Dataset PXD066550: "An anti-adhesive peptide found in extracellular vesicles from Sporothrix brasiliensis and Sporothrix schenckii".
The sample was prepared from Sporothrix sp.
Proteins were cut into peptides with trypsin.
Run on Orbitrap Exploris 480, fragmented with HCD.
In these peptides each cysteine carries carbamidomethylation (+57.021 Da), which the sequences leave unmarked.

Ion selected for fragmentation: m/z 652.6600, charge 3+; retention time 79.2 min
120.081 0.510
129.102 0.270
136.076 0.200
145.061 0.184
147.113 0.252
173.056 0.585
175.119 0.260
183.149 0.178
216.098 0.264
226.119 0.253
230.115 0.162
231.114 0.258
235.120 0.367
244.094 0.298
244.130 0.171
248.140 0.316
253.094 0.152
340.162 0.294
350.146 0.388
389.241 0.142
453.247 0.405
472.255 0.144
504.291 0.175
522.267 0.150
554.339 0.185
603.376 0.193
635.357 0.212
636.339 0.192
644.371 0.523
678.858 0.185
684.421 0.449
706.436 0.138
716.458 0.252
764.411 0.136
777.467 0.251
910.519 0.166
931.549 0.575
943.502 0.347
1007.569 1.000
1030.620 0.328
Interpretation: DGANEIPHDPPEPLWLR [high]
Mods: none
Chemical formula: C88H130N24O27
Mass error: +2.3 ppm
Intensity explained: 34%
Bond coverage: 7 of 16
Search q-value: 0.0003
Protein match: Calcium-transporting ATPase (PMR1, A0ABP0BEU4)
Order taken from the database: D1-G2, N4-I6, P7-D9, P11-E12, P13-L16
What each peak is: y8 = 1007.569, b2 = 173.056, y5 = 684.421, internal-PHD = 350.146, b3 = 244.094, a3 = 216.098, y1 = 175.119, y11++ = 678.858, a2 = 145.061, y8++ = 504.291, y7 = 910.519